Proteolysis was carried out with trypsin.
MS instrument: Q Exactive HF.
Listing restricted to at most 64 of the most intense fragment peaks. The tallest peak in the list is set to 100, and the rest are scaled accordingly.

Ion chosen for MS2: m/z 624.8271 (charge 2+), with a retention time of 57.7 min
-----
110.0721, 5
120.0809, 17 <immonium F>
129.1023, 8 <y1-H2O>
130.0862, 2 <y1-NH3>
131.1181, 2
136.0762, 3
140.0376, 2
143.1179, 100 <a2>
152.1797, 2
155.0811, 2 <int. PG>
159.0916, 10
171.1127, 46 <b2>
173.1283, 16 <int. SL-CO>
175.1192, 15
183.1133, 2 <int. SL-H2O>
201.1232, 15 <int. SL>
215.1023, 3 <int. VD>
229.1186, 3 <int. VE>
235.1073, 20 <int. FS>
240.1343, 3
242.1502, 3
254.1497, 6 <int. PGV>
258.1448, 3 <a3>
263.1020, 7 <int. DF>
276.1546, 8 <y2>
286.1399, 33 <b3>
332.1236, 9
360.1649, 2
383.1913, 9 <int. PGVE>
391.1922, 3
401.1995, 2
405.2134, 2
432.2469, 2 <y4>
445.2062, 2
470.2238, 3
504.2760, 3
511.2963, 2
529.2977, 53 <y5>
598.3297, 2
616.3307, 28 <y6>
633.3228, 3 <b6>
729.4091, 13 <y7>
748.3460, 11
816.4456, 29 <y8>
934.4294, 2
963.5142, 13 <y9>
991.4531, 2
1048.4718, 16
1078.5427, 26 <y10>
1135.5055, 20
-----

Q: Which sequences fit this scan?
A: AVDFSLSPGVEK (very strong, 99%)

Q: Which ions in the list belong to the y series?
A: y2, y4, y5, y6, y7, y8, y9 and y10.

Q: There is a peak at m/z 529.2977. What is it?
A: Peak at m/z 529.2977, assigned y5: the last 5 residues (PGVEK), charge 1+.

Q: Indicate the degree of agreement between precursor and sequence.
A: From the calculated m/z, 624.8272, an error of -0.1 ppm follows.